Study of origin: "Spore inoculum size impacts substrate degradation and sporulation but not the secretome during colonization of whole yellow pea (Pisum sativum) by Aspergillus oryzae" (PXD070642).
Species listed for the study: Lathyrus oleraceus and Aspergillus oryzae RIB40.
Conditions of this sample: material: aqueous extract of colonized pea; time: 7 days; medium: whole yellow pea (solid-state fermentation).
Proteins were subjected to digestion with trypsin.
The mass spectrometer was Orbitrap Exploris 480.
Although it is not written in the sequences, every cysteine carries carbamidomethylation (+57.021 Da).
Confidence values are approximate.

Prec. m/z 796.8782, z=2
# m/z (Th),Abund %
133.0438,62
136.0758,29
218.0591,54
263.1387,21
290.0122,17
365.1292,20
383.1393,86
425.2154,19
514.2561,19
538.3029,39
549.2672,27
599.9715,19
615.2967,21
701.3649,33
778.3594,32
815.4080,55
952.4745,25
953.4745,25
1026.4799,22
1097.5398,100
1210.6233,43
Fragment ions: imm. C(cam) 133.0438, imm. Y 136.0758, int CG 218.0591, y3-18 365.1292, y3 383.1393, b4 425.2154, b5 538.3029, b11^2 549.2672, b6 701.3649, y8 778.3594, b7 815.4080, b11 1097.5398, b12 1210.6233
Matches:
#1 TVSHIYNPGGAICGF	99%
Modifications: only the fixed ones; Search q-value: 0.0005; Taxon: Aspergillus oryzae; Peptide ends: one end was not made by the enzyme; Stretches of unproven order: T1-H4, P8-A11, C13-F15